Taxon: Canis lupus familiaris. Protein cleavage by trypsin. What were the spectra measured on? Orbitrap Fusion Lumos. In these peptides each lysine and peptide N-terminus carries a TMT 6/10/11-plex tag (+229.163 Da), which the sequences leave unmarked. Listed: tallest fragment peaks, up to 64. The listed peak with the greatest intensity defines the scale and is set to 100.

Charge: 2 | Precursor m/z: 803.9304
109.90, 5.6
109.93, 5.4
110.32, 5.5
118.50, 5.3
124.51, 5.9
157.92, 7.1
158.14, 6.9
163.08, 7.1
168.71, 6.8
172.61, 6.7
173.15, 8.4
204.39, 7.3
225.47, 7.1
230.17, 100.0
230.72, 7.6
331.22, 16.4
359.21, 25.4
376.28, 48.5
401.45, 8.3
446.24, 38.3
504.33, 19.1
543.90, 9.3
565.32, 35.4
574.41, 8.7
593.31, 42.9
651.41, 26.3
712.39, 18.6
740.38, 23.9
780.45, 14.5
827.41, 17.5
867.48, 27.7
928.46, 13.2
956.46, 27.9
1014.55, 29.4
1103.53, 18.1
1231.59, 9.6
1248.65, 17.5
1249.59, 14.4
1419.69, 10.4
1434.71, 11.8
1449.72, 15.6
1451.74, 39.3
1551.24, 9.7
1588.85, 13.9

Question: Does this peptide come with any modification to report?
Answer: No modifications to list.

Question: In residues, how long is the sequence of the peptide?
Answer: Its length is 9 residues.

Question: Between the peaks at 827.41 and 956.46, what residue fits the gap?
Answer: The residue mass of glutamate (E) is 129.04, which matches the gap of 129.05.

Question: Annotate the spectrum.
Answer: y1 +K = 376.28 | y2 +Q = 504.33 | y3 +F = 651.41 | y4 +E = 780.45 | y5 +S = 867.48 | y6 +F = 1014.55 | y8 +SF = 1248.65 | b1 +E = 359.21 | b2 +S = 446.24 | b3 +F = 593.31 | b4 +F = 740.38 | b5 +S = 827.41 | b6 +E = 956.46 | b7 +F = 1103.53 | b8 +Q = 1231.59 | a1 = 331.22 | a3 = 565.32 | a4 = 712.39 | a6 = 928.46 | tag ion = 230.17

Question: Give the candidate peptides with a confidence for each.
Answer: {"ESFFSEFQK": 0.99}